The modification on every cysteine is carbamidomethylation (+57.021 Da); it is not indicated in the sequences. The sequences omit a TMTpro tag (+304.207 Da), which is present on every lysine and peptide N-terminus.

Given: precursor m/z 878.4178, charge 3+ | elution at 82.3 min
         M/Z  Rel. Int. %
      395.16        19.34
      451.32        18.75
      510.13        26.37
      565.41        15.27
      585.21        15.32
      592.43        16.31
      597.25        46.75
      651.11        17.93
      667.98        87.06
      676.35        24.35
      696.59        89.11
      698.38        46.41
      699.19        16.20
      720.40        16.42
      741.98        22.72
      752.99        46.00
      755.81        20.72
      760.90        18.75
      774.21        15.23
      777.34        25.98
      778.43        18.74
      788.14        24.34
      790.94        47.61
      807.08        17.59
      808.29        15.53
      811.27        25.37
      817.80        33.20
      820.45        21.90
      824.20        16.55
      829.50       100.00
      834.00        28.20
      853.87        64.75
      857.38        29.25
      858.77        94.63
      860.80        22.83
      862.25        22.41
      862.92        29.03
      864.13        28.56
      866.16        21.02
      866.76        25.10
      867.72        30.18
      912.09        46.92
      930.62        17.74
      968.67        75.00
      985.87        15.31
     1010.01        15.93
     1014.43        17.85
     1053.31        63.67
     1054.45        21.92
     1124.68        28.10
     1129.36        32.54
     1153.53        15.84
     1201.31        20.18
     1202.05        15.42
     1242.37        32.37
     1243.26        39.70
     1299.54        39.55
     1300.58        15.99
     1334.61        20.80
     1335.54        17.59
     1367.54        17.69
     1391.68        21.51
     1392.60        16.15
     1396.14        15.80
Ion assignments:
395.16  y3
510.13  y4
597.25  y5
698.38  y6
811.27  y7
1053.31  y9
1334.61  y12
667.98  y12²⁺
1391.68  y13
696.59  y13²⁺
752.99  y14²⁺
817.80  y15²⁺
930.62  y17²⁺
1014.43  y18²⁺
774.21  b4
1129.36  b7
1242.37  b8
1299.54  b9
755.81  b11²⁺
790.94  b12²⁺
912.09  b14²⁺
968.67  b15²⁺
1202.05  b19²⁺
676.35  b4-H3PO4
741.98  b12-H3PO4²⁺
862.92  b14-H3PO4²⁺
1010.01  b16-H2O²⁺
699.19  y6+i
1054.45  y9+i
1300.58  b9+i
1335.54  y12+i
1392.60  y13+i
Best match: SNTS[Phospho]PEELGPLANQLTSDYGR
Estimated probability: 0.60
Alternatives: S[Phospho]NTSPEELGPLANQLTSDYGR (prob. 0.25); SNT[Phospho]SPEELGPLANQLTSDYGR (prob. 0.15)
Taxon: Mus musculus

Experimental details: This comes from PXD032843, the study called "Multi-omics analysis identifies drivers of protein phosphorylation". The sample is from Mus musculus. The study asks which genetic factors drive protein phosphorylation across genetically diverse mice. Heart, kidney and liver from one male and one female mouse of each of 58 Collaborative Cross strains were profiled for proteins, phosphopeptides and transcripts. Phosphorylation QTL were mapped and mediation analysis identified kinases and other regulators. Each run is a TMT multiplex of many mice. The peptides result from digestion with trypsin. How were the ions fragmented? By CID. Expect fragment mass errors of up to 0.5 m/z.